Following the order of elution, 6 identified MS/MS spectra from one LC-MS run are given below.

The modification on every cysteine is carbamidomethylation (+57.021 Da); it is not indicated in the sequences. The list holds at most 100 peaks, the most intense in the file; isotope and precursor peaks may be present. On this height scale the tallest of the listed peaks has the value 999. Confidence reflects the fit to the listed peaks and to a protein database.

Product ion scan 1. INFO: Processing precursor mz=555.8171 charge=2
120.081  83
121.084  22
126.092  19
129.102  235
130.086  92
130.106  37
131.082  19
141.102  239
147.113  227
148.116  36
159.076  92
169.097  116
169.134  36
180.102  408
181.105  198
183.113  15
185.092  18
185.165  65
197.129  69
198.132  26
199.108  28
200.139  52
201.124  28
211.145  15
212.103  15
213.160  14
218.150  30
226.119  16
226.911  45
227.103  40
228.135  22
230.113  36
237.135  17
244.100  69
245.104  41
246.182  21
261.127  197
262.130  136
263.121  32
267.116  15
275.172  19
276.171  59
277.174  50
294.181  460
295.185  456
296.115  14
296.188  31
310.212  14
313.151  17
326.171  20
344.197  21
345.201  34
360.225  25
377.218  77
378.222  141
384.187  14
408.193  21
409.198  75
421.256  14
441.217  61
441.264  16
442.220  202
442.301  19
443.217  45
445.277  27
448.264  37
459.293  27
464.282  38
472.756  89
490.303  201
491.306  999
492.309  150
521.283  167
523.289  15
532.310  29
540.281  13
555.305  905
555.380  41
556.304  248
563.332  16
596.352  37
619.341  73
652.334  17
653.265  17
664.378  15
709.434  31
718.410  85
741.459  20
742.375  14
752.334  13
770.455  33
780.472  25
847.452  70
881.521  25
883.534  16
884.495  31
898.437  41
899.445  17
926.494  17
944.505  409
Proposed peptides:
* TGATALHVAAAK	high
Fragment matches: y1+ +K at 147.113 | y2+ +A at 218.150 | y4+ +AA at 360.225 | y5+ +V at 459.293 | y6+ +H at 596.352 | y7+ +L at 709.434 | y8+ +A at 780.472 | y9+ +T at 881.521 | y9++ at 441.264 | b2+ +TG at 159.076 | b3+ +A at 230.113 | y1-H2O+ at 129.102 | y1-NH3+ at 130.086 | y2-H2O+ at 200.139 | y2-NH3+ at 201.124 | b3-H2O+ at 212.103 | b4-H2O+ at 313.151 | b5-H2O+ at 384.187 | a2+ at 131.082 | y1-H2O+ 13C at 130.106 | y1+ 13C at 148.116

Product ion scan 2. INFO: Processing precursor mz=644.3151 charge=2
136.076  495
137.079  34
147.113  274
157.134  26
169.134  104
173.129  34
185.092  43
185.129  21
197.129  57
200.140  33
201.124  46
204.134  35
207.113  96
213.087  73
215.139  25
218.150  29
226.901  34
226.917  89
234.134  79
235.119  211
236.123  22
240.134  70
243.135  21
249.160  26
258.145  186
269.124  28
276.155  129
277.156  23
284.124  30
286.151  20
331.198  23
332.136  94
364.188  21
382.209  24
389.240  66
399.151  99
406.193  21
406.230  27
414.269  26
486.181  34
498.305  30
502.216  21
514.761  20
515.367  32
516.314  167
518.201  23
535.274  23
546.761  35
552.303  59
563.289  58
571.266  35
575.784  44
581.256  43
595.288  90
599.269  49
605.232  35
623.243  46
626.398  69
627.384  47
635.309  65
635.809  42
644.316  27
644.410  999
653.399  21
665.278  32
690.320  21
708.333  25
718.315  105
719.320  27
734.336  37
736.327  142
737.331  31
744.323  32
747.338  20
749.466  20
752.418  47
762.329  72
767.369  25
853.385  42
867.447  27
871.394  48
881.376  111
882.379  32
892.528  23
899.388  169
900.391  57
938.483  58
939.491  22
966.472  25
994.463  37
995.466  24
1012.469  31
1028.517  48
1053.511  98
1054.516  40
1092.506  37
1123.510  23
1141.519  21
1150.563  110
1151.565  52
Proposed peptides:
* HPDADTLYVEK	very high
Fragment matches: y1+ +K at 147.113 | y2+ +E at 276.155 | y6+ at 752.418 | y7+ +D at 867.447 | y8+ +A at 938.483 | y9+ +D at 1053.511 | y10+ +P at 1150.563 | y10++ at 575.784 | b2+ +HP at 235.119 | b9+ at 1012.469 | b10+ +E at 1141.519 | b10++ at 571.266 | y2-H2O+ at 258.145 | b3-H2O+ at 332.136 | b5-H2O+ at 518.201 | b9-H2O+ at 994.463 | b10-H2O+ at 1123.510 | precursor-H2O++ at 635.309 | precursor++ at 644.316 | PDA internal at 284.124 | PDAD internal at 399.151 | imm(Y) at 136.076 | imm(Y) 13C at 137.079 | b2+ 13C at 236.123 | y2+ 13C at 277.156 | precursor-H2O++ 13C at 635.809 | y8+ 13C at 939.491 | b9-H2O+ 13C at 995.466 | y9+ 13C at 1054.516 | y10+ 13C at 1151.565

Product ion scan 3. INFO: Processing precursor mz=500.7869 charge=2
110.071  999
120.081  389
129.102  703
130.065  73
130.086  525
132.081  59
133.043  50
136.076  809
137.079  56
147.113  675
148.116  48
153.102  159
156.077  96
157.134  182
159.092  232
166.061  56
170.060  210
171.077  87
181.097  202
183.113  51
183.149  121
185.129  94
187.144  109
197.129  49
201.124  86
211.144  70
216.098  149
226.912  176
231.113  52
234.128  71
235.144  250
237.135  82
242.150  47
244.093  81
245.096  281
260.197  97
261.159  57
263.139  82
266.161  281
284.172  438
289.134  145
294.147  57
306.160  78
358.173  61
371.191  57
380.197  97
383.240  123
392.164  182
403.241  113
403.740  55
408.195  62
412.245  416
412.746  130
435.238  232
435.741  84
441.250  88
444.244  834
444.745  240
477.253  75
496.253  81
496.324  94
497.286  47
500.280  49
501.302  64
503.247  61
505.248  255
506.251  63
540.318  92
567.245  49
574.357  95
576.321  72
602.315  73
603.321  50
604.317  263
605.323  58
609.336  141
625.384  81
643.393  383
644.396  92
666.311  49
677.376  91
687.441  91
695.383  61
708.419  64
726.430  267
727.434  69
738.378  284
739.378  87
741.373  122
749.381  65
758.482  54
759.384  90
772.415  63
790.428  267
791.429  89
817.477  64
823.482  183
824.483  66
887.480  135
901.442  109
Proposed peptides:
* IPM(+15.99)FIVHK	very high
Fragment matches: y1+ +K at 147.113 | y2+ +H at 284.172 | y3+ +V at 383.240 | y4+ +I at 496.324 | y5+ +F at 643.393 | y6+ +M(+15.99) at 790.428 | y7+ +P at 887.480 | y7++ at 444.244 | b2+ +IP at 211.144 | b4+ +M(+15.99)F at 505.248 | y1-H2O+ at 129.102 | y1-NH3+ at 130.086 | y2-H2O+ at 266.161 | y6-CH4SO+ at 726.430 | y7-CH4SO+ at 823.482 | y7-CH4SO++ at 412.245 | b4-CH4SO+ at 441.250 | a2+ at 183.149 | a4+ at 477.253 | PM(+15.99)F internal at 392.164 | M(+15.99)FI internal at 408.195 | FIVH internal at 497.286 | PM(+15.99)FIV internal at 604.317 | PM(+15.99)FIVH internal at 741.373 | imm(H) at 110.071 | imm(F) at 120.081 | y1+ 13C at 148.116 | y7-CH4SO++ 13C at 412.746 | y7++ 13C at 444.745 | b4+ 13C at 506.251 | PM(+15.99)FIV internal 13C at 605.323 | y5+ 13C at 644.396 | y6-CH4SO+ 13C at 727.434 | y6+ 13C at 791.429 | y7-CH4SO+ 13C at 824.483

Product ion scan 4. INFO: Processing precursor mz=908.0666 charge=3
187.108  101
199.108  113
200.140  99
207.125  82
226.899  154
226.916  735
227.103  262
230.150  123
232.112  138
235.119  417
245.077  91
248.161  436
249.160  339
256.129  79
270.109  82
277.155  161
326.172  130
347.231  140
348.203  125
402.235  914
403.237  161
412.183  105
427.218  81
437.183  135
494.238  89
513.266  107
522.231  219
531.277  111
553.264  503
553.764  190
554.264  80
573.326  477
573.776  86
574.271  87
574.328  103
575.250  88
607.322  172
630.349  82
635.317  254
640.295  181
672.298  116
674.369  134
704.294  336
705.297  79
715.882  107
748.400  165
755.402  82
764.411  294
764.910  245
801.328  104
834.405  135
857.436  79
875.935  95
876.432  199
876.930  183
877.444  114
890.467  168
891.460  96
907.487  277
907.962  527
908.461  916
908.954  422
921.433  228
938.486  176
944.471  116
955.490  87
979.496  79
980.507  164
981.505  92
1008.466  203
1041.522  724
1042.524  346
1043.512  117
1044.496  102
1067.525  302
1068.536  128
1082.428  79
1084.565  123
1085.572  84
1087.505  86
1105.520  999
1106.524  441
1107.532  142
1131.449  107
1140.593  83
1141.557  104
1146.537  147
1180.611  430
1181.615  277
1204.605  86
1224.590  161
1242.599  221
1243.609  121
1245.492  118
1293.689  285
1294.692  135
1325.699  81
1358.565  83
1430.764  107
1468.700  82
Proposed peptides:
* LYCSYNSNENLCVPSSGM(+15.99)VEPGTK	very high
Fragment matches: y2+ +TK at 248.161 | y4+ +PG at 402.235 | y5+ +E at 531.277 | y6+ +V at 630.349 | y8+ +GM(+15.99) at 834.405 | y9+ +S at 921.433 | y10+ +S at 1008.466 | y11+ +P at 1105.520 | y11++ at 553.264 | y12+ +V at 1204.605 | b2+ +LY at 277.155 | b3+ +C at 437.183 | b6+ +SYN at 801.328 | b9+ +SNE at 1131.449 | b10+ +N at 1245.492 | b11+ +L at 1358.565 | y2-H2O+ at 230.150 | y5-H2O+ at 513.266 | y9-CH4SO+ at 857.436 | y10-CH4SO+ at 944.471 | y11-CH4SO+ at 1041.522 | y11-H2O+ at 1087.505 | y12-CH4SO+ at 1140.593 | a2+ at 249.160 | PGT internal at 256.129 | VEP internal at 326.172 | PSSGM(+15.99)V internal at 575.250 | y4+ 13C at 403.237 | y11++ 13C at 553.764 | y11++ 13C2 at 554.264 | y11-CH4SO+ 13C at 1042.524 | y11+ 13C at 1106.524 | y11+ 13C2 at 1107.532

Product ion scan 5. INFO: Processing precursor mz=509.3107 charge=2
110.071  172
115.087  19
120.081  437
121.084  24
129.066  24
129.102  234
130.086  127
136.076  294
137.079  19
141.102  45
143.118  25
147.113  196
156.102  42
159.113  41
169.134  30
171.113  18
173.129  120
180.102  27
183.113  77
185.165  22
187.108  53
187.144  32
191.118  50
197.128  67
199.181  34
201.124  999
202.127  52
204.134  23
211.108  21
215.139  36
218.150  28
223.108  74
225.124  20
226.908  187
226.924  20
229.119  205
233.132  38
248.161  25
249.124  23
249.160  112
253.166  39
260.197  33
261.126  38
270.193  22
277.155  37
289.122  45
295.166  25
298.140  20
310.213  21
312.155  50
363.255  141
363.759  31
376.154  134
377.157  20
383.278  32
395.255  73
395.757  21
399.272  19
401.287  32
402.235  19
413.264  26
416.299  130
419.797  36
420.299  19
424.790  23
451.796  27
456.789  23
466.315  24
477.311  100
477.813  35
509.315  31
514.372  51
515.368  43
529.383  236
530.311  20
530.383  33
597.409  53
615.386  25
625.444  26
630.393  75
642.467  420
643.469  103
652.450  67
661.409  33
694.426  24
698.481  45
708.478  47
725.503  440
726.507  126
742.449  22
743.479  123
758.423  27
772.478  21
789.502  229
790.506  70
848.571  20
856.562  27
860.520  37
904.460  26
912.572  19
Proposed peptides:
* DIM(+15.99)LIRLK	very high
Fragment matches: y1+ +K at 147.113 | y2+ +L at 260.197 | y3+ +R at 416.299 | y4+ +I at 529.383 | y5+ +L at 642.467 | y6+ +M(+15.99) at 789.502 | y6++ at 395.255 | y7++ +I at 451.796 | b2+ +DI at 229.119 | b3+ +M(+15.99) at 376.154 | b6+ +LIR at 758.423 | y1-H2O+ at 129.102 | y1-NH3+ at 130.086 | y3-NH3+ at 399.272 | y5-NH3+ at 625.444 | y6-CH4SO+ at 725.503 | y6-NH3+ at 772.478 | y6-CH4SO++ at 363.255 | y7-CH4SO++ at 419.797 | b2-H2O+ at 211.108 | b3-CH4SO+ at 312.155 | b6-CH4SO+ at 694.426 | a2+ at 201.124 | precursor-CH4SO++ at 477.311 | LIR internal at 383.278 | M(+15.99)LIR internal at 530.311 | a2+ 13C at 202.127 | y6-CH4SO++ 13C at 363.759 | b3+ 13C at 377.157 | y6++ 13C at 395.757 | y7-CH4SO++ 13C at 420.299 | precursor-CH4SO++ 13C at 477.813 | y4+ 13C at 530.383 | y5+ 13C at 643.469 | y6-CH4SO+ 13C at 726.507 | y6+ 13C at 790.506

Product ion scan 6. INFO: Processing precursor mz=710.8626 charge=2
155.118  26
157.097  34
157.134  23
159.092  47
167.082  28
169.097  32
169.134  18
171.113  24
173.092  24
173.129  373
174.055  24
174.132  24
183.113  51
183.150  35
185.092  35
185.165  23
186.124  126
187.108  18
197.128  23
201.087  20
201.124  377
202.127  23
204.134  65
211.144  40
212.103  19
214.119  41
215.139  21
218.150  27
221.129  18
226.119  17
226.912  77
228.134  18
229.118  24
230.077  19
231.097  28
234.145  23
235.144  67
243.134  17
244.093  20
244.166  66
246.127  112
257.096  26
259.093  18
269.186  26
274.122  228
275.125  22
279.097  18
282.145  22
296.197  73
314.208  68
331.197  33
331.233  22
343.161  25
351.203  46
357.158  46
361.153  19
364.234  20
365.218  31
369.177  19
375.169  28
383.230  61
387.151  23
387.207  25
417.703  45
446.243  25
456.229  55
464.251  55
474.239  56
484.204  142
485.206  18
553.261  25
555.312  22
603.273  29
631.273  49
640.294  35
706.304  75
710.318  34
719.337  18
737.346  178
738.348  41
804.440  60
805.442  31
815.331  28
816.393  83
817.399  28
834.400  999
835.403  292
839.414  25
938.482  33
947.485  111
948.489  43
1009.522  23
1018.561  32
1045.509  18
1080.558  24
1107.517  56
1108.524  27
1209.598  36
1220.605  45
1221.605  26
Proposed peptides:
* TVICLPPSSDFGK	very high
Fragment matches: y2+ +GK at 204.134 | y3+ +F at 351.203 | y5+ +SD at 553.261 | y6+ +S at 640.294 | y7+ +P at 737.346 | y7++ at 369.177 | y8+ +P at 834.400 | y8++ at 417.703 | y9+ +L at 947.485 | y10+ +C at 1107.517 | y11+ +I at 1220.605 | b2+ +TV at 201.124 | b3+ +I at 314.208 | b4+ +C at 474.239 | y2-H2O+ at 186.124 | y2-NH3+ at 187.108 | y7-H2O+ at 719.337 | y8-H2O+ at 816.393 | b2-H2O+ at 183.113 | b3-H2O+ at 296.197 | b4-H2O+ at 456.229 | a2+ at 173.129 | a4+ at 446.243 | PS-CO internal at 157.097 | PS-H2O internal at 167.082 | LP-CO internal at 183.150 | PS internal at 185.092 | LP internal at 211.144 | IC-CO internal at 246.127 | IC internal at 274.122 | PPS internal at 282.145 | PSSD internal at 387.151 | ICL internal at 387.207 | PPSSD internal at 484.204 | PPSSDF internal at 631.273 | a2+ 13C at 174.132 | b2+ 13C at 202.127 | IC internal 13C at 275.125 | PPSSD internal 13C at 485.206 | y7+ 13C at 738.348 | y8-H2O+ 13C at 817.399 | y8+ 13C at 835.403 | y9+ 13C at 948.489 | y10+ 13C at 1108.524 | y11+ 13C at 1221.605

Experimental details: The sample was digested using trypsin. Spectra were acquired by HCD fragmentation; the instrument was Orbitrap Exploris 480.